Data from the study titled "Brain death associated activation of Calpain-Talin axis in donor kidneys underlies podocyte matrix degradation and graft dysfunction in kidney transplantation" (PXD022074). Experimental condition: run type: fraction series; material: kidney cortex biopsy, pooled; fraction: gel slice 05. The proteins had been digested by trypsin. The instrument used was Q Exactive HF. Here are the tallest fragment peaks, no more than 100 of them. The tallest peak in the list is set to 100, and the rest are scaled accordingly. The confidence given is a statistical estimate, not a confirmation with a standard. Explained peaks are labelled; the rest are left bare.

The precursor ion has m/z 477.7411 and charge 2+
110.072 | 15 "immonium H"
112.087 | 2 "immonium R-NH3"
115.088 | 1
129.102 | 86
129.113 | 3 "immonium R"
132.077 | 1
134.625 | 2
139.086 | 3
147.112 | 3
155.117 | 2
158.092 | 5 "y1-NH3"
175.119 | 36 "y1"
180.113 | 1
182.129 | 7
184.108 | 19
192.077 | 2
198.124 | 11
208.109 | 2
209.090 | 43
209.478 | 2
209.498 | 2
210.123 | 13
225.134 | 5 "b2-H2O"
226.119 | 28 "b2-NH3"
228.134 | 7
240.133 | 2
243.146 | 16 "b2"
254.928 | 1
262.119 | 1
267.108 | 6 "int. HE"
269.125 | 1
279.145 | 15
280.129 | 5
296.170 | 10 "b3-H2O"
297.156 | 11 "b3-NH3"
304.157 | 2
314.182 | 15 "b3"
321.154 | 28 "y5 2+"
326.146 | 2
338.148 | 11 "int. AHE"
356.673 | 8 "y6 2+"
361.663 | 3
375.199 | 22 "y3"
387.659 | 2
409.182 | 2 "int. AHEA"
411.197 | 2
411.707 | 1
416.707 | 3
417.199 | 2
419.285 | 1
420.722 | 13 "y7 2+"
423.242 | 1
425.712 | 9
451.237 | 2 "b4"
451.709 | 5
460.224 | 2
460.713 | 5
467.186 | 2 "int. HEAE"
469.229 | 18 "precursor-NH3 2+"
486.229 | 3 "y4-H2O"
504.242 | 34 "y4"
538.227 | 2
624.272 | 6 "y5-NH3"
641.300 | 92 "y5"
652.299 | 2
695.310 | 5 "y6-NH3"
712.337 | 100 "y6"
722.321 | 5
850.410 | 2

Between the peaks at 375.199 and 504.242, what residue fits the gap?
Delta = 129.043; match: glutamate (E) (residue mass 129.043).

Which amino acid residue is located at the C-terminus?
The residue is arginine (R).

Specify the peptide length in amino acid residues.
Residue count: 8.

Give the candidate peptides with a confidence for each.
1. NKAHEAER, 99%

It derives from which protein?
Laminin subunit gamma-1 (LAMC1, P11047), residues 1424 to 1431.

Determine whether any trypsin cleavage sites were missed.
No cut occurred after K2, so the count is 1.

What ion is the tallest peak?
m/z 712.337 represents y6, namely the last 6 residues (AHEAER), charge 1+.

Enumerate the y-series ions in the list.
y1, y3, y4, y5, y6 and y7.